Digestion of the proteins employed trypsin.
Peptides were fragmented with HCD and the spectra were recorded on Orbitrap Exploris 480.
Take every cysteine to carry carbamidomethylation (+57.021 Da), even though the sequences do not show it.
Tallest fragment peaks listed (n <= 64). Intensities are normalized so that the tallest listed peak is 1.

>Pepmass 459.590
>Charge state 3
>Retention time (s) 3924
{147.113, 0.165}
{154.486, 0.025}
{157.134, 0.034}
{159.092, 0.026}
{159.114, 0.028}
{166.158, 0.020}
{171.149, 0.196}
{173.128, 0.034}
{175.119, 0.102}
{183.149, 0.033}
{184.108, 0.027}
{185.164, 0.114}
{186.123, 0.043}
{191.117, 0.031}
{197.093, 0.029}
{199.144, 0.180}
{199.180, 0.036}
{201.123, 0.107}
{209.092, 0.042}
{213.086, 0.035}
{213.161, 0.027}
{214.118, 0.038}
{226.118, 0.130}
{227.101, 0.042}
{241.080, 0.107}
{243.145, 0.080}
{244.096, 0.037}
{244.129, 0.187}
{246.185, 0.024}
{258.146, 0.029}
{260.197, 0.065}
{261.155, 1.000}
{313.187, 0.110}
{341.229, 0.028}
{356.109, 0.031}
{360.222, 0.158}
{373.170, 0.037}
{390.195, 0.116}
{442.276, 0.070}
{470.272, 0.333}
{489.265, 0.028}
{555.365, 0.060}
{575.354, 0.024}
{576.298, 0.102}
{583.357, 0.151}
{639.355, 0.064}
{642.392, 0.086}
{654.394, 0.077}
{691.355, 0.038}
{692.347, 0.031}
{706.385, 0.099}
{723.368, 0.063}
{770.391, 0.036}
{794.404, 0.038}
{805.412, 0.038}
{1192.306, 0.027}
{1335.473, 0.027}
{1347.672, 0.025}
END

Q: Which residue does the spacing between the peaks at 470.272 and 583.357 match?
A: The gap equals 113.085 and corresponds to leucine or isoleucine (L/I), which has a residue mass of 113.084.

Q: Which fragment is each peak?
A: 147.113 y1 | 258.146 y2-H2O | 341.229 b3 | 373.170 y3-NH3 | 390.195 y3 | 442.276 a4 | 470.272 b4 | 489.265 y4 | 555.365 a5 | 576.298 y5 | 583.357 b5 | 654.394 b6 | 723.368 y6 | 794.404 y7

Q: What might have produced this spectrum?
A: RLAEIAFSVNEK
Conf.: confident

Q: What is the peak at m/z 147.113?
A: Identity of m/z 147.113: y1 - the last residue (K), charge 1+.

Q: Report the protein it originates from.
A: ATP-dependent protease ATPase subunit HslU (hslU, Q1LS58), residues 371 to 382.